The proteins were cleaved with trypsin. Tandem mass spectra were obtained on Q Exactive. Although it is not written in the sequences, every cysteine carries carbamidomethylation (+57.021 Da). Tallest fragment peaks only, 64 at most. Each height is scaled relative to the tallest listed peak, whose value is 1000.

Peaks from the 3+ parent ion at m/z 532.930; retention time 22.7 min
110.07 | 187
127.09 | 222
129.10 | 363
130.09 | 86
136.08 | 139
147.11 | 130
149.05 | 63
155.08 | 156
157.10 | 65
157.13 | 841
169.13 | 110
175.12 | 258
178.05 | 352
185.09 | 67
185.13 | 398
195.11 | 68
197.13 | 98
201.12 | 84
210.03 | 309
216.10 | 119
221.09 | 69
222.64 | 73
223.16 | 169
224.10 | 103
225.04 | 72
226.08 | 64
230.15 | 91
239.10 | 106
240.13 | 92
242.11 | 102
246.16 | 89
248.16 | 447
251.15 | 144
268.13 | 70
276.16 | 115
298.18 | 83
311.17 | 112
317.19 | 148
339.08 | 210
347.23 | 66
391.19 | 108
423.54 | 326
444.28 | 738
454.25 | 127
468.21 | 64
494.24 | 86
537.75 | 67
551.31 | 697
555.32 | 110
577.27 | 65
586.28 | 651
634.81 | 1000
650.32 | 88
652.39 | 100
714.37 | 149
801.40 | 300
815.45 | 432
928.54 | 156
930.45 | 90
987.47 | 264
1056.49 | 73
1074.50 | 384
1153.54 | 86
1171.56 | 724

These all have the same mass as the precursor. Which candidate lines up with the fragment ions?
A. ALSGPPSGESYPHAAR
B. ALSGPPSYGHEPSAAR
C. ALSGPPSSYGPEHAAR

Choice A (ALSGPPSGESYPHAAR). Compare the matched b and y ions: 17 for A, 11 for B and 12 for C.

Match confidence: confident
Peak assignments:
H immonium	110.07
int GP-CO	127.09
Y immonium	136.08
int GP	155.08
int PS-CO	157.10
a2	157.13
y1	175.12
int PS	185.09
b2	185.13
int PP	195.11
int LS	201.12
int SGP-H2O	224.10
int SGP	242.11
y2	246.16
y5^2+	276.16
b4-H2O	311.17
y3	317.19
y4	454.25
int PPSGE	468.21
y9^2+	494.24
y10^2+	537.75
y5	551.31
y11-H2O^2+	577.27
y11^2+	586.28
y12^2+	634.81
y6	714.37
y7	801.40
y8	930.45
y9	987.47
y10-H2O	1056.49
y10	1074.50
y11-H2O	1153.54
y11	1171.56